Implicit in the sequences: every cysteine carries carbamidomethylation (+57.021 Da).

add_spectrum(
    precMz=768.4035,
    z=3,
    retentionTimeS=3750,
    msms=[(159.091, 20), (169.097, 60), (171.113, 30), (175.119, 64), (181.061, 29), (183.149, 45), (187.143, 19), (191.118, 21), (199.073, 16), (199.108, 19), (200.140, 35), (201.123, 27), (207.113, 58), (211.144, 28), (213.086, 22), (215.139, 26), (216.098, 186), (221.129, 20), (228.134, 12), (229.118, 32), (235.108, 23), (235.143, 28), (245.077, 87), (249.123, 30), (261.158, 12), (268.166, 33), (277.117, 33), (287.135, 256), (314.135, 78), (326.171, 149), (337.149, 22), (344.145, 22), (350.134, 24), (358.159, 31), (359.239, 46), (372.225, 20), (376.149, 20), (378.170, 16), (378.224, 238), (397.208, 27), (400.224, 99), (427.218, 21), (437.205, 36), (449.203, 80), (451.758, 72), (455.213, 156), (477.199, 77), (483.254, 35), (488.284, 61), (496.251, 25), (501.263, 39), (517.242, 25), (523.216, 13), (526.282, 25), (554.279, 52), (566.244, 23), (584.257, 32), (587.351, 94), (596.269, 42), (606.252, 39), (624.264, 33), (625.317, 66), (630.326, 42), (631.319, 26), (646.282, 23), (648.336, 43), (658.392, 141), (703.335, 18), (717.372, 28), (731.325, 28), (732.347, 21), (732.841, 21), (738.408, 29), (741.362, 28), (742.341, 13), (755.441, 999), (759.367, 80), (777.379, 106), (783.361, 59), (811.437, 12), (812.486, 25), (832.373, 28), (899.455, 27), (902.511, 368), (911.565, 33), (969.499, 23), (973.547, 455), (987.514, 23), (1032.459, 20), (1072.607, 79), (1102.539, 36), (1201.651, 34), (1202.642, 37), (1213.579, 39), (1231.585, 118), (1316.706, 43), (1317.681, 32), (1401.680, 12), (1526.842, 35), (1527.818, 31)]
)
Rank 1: SQALTFEPLDEVAFPAVELAR
Estimated confidence: firm
Chemical formula: C105H163N25O33; Matched intensity: 76%; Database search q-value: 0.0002; Order not shown by the fragments: S1-Q2, P8-L9, L19-A20
Fragment annotation:
169.097	int. PA
171.113	int. VA
175.119	y1
183.149	int. PL-CO
187.143	int. LT-CO
199.073	b2-NH3
201.123	int. LD-CO
211.144	int. PL
215.139	int. LT
216.098	b2
221.129	int. TF-CO
229.118	int. LD
245.077	int. DE
249.123	int. TF
268.166	int. PAV
277.117	int. FE
287.135	b3
326.171	int. PLD
344.145	int. DEV
358.159	int. LDE
359.239	y3
372.225	a4
378.224	y7(2+)
397.208	int. PAVE
400.224	b4
451.758	y8(2+)
455.213	int. EPLD
483.254	b5-H2O
488.284	y4
501.263	b5
554.279	int. PLDEV
587.351	y5
625.317	int. PLDEVA
630.326	b6-H2O
648.336	b6
658.392	y6
738.408	y7-NH3
755.441	y7
759.367	b7-H2O
777.379	b7
902.511	y8
969.499	b9-H2O
973.547	y9
987.514	b9
1072.607	y10
1102.539	b10
1201.651	y11
1213.579	b11-H2O
1231.585	b11
1401.680	b13

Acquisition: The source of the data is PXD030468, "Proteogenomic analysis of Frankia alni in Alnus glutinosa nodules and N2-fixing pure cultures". The sample was taken from Frankia alni. Proteins were digested with trypsin. The experiment used Q Exactive HF as its mass spectrometer.